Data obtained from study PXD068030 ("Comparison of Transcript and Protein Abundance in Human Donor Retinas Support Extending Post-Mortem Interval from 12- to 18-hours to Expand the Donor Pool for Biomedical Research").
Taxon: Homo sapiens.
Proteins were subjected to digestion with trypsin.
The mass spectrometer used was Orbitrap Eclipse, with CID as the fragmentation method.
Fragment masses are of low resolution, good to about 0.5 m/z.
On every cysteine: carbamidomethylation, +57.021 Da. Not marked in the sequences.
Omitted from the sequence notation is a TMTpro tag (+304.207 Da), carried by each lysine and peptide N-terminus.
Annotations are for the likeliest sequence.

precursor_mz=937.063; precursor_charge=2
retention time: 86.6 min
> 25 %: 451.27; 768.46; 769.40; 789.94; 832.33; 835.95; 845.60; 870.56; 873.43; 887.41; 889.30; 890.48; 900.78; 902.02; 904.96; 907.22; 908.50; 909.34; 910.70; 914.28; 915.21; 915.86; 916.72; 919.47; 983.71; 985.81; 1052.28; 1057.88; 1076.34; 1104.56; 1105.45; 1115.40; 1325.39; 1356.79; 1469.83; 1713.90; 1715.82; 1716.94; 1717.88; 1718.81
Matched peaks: y10 = 870.56; b6 = 890.48; y11 = 983.71; y15 = 1356.79; y16 = 1469.83
Interpretation: VLTGNTIALVLGGGGAR
Confidence in the match: 90%
Molecular formula: C76[13C]7H146N22[15N]2O24
Calculated mass: 1872.1117 Da
Source protein: Patatin-like phospholipase domain-containing protein 6 (PNPLA6, Q8IY17)
Protein's organism: Homo sapiens
Precursor neutral mass: 1872.111 Da